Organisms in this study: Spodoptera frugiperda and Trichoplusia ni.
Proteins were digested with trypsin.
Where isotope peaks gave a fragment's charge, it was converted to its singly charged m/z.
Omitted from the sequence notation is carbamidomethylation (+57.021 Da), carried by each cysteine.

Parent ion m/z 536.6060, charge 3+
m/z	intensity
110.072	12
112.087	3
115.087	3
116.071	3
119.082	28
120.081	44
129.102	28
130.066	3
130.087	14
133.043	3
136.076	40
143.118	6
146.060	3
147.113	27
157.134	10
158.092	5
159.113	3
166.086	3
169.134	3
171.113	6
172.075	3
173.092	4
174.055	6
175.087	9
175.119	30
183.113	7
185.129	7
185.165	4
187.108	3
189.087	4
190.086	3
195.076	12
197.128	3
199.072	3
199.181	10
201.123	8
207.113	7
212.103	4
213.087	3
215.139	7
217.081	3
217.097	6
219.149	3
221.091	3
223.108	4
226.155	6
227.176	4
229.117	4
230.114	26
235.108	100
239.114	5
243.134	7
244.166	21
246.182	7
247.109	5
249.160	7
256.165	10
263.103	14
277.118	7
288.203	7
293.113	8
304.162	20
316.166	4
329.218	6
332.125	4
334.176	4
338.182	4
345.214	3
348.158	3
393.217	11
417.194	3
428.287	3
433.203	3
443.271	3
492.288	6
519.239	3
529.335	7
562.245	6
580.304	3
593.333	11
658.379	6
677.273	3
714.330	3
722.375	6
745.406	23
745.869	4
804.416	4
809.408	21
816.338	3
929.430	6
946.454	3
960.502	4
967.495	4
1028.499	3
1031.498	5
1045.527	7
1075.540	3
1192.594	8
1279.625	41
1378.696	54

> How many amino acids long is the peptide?
13 residues long.

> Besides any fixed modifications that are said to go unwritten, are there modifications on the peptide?
No reportable modification.

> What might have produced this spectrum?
{"TQVSFVIRDEEER": 0.99}

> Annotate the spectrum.
y1 +R (175.119), y2 +E (304.162), y3 +E (433.203), y4 +E (562.245), y5 +D (677.273), y6++ +R (417.194), y7 +I (946.454), y8 +V (1045.527), y9 +F (1192.594), y10 +S (1279.625), y11 +V (1378.696), b2 +TQ (230.114), y1-NH3 (158.092), y7-NH3 (929.430), y8-NH3 (1028.499), b2-H2O (212.103), b2-NH3 (213.087), internal VSF-H2O (316.166), internal VSF (334.176), Imm-R-NH3 (112.087), Imm-F (120.081)

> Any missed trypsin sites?
missed=1; after R8.

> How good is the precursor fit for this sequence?
The deviation from the calculated m/z of 536.6056 is +0.7 ppm.

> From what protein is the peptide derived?
WD repeat-containing protein 48 homolog (LOC118279272, A0A2H1W447, Spodoptera frugiperda), residues 8 to 20 (other genes whose proteins hold it: 1).

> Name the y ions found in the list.
y1, y2, y3, y4, y5, y6, y7, y8, y9, y10 and y11.